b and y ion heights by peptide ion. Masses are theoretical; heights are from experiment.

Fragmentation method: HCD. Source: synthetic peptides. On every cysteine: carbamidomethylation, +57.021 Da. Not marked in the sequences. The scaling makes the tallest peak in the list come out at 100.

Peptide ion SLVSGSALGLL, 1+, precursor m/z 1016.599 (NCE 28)
201.1234: 13.8 = b2
245.1860: 6.4 = y2
300.1918: 18.1 = b3
302.2074: 9.6 = y3
387.2238: 13.8 = b4
415.2915: 20.2 = y4
444.2453: 8.5 = b5
486.3286: 18.1 = y5
531.2773: 21.3 = b6
573.3607: 11.7 = y6
602.3144: 92.5 = b7
630.3821: 27.7 = y7
715.3985: 91.5 = b8
717.4141: 54.2 = y8
772.4199: 92.5 = b9
816.4825: 20.2 = y9
885.5040: 100.0 = b10

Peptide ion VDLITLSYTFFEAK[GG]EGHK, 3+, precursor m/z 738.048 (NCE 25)
215.1026: 13.0 = b2
328.1867: 32.0 = b3
341.1932: 2.0 = y3
441.2708: 7.0 = b4
470.2358: 2.0 = y4
542.3184: 3.0 = b5
603.7988: 2.0 = y9(2+)
654.3226: 1.0 = y10(2+)
712.3737: 3.0 = y5
735.8542: 7.0 = y11(2+)
779.3702: 26.0 = y12(2+)
783.4108: 3.0 = y6
835.9123: 25.0 = y13(2+)
871.9536: 4.0 = b14(2+)
886.4361: 100.0 = y14(2+)
912.4534: 3.0 = y7
942.9781: 36.0 = y15(2+)
999.5202: 20.0 = y16(2+)
1057.0337: 15.0 = y17(2+)
1059.5217: 5.0 = y8
1206.5902: 3.0 = y9
1307.6378: 3.0 = y10

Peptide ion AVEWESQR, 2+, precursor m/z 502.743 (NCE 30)
171.1128: 53.0 = b2
175.1190: 10.0 = y1
300.1554: 12.0 = b3
303.1775: 6.0 = y2
353.1694: 3.0 = y5(2+)
390.2096: 39.0 = y3
417.6907: 2.0 = y6(2+)
467.2249: 2.0 = y7(2+)
486.2347: 2.0 = b4
519.2521: 45.0 = y4
705.3315: 76.0 = y5
834.3741: 100.0 = y6
933.4424: 2.0 = y7

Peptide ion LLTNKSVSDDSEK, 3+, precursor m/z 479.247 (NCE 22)
147.1128: 2.0 = y1
227.1754: 20.0 = b2
285.6841: 1.0 = b5(2+)
328.2231: 2.0 = b3
329.2001: 1.0 = b6(2+)
340.6403: 8.0 = y6(2+)
363.1874: 2.0 = y3
378.7343: 5.0 = b7(2+)
390.1745: 2.0 = y7(2+)
478.2144: 5.0 = y4
554.7595: 6.0 = y10(2+)
570.3610: 2.0 = b5
593.2413: 11.0 = y5
605.2833: 100.0 = y11(2+)
657.3930: 3.0 = b6
661.8253: 22.0 = y12(2+)
680.2733: 55.0 = y6
756.4614: 3.0 = b7
779.3417: 5.0 = y7
866.3738: 10.0 = y8

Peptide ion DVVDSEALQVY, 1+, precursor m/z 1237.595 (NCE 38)
182.0812: 14.0 = y1
215.1026: 100.0 = b2
314.1711: 39.0 = b3
429.1980: 27.0 = b4
516.2300: 23.0 = b5
645.2726: 12.0 = b6
716.3098: 15.0 = b7

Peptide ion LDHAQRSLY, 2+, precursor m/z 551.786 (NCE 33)
182.0812: 14.0 = y1
229.1183: 3.0 = b2
295.1652: 2.0 = y2
361.1906: 5.0 = b6(2+)
366.1772: 22.0 = b3
382.1973: 2.0 = y3
404.7067: 26.0 = b7(2+)
437.2143: 5.0 = b4
437.7301: 100.0 = y7(2+)
461.2487: 12.0 = b8(2+)
495.2436: 25.0 = y8(2+)
538.2984: 10.0 = y4
565.2729: 2.0 = b5
666.3569: 34.0 = y5
721.3740: 2.0 = b6
737.3940: 80.0 = y6
808.4060: 4.0 = b7
874.4530: 18.0 = y7
921.4901: 3.0 = b8
989.4799: 8.0 = y8

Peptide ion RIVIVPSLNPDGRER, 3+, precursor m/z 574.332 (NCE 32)
175.1190: 28.0 = y1
259.1457: 100.0 = y4(2+)
291.2103: 2.0 = b5(2+)
304.1616: 2.0 = y2
339.7367: 3.0 = b6(2+)
365.1855: 30.0 = y6(2+)
369.2609: 3.0 = b3
383.2527: 1.0 = b7(2+)
422.2070: 14.0 = y7(2+)
478.7491: 5.0 = y8(2+)
482.3449: 13.0 = b4
517.2841: 8.0 = y4
545.3426: 3.0 = b10(2+)
570.7914: 18.0 = y10(2+)
581.4133: 48.0 = b5
620.3256: 5.0 = y11(2+)
632.3110: 2.0 = y5
676.8677: 7.0 = y12(2+)
709.4174: 3.0 = b13(2+)
726.4019: 12.0 = y13(2+)
729.3638: 13.0 = y6
765.4981: 21.0 = b7
773.9387: 11.0 = b14(2+)
782.9439: 20.0 = y14(2+)
843.4067: 3.0 = y7
878.5822: 11.0 = b8
992.6251: 11.0 = b9
1043.5228: 1.0 = y9
1140.5756: 1.0 = y10
1204.7048: 15.0 = b11

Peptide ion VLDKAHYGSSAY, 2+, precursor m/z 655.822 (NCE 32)
182.0812: 100.0 = y1
213.1598: 49.0 = b2
253.1183: 37.0 = y2
328.1867: 13.0 = b3
332.6925: 2.0 = b6(2+)
340.1503: 6.0 = y3
414.2242: 5.0 = b7(2+)
442.7349: 14.0 = b8(2+)
484.2038: 3.0 = y5
486.2509: 17.0 = b9(2+)
492.2327: 4.0 = y9(2+)
527.3188: 13.0 = b5
529.7669: 20.0 = b10(2+)
549.7462: 9.0 = y10(2+)
565.2855: 16.0 = b11(2+)
606.2882: 18.0 = y11(2+)
647.2672: 11.0 = y6
664.3777: 29.0 = b6
784.3260: 18.0 = y7
827.4410: 15.0 = b7
855.3632: 14.0 = y8
884.4625: 7.0 = b8
971.4945: 8.0 = b9
983.4581: 12.0 = y9
1058.5265: 8.0 = b10
1098.4851: 48.0 = y10
1129.5636: 11.0 = b11
1211.5691: 9.0 = y11

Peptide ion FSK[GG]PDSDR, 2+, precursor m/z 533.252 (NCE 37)
175.1190: 11.0 = y1
295.1324: 8.0 = y5(2+)
377.1779: 18.0 = y3
416.2014: 11.0 = y6(2+)
477.2456: 9.0 = b3
492.2049: 8.0 = y4
589.2576: 100.0 = y5
831.3955: 8.0 = y6
918.4276: 9.0 = y7

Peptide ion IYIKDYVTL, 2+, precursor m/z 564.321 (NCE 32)
132.1019: 41.0 = y1
233.1496: 100.0 = y2
277.1547: 47.0 = b2
633.3607: 12.0 = b5
738.4033: 15.0 = y6
796.4240: 32.0 = b6
851.4873: 36.0 = y7
895.4924: 22.0 = b7
996.5400: 8.0 = b8
1014.5506: 11.0 = y8